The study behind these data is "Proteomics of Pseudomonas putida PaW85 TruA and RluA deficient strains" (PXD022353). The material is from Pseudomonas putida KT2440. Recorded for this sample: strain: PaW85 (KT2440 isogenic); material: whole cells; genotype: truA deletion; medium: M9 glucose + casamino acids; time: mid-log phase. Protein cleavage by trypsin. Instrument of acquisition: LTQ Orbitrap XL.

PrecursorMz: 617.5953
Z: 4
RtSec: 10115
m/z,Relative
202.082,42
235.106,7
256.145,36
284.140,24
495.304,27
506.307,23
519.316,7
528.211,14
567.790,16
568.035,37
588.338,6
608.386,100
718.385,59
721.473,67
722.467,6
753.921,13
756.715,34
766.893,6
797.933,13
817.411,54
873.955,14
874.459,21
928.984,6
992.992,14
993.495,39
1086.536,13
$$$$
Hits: {"QRPIIIITSNNEKELPDAFLR": "90%"}
Monoisotopic mass: 2466.3595 Da
Explained intensity: 59%
Source protein: ATPase, AAA family (PP_4573, Q88E93)
Position in protein: 150-170
Species: Pseudomonas putida
Peak annotations:
202.08  internal SN
495.30  b4
506.31  y4
608.39  b5
718.39  y6
721.47  b6
766.89  y13^2
817.41  y14^2
873.96  y15^2
874.46  y15^2+i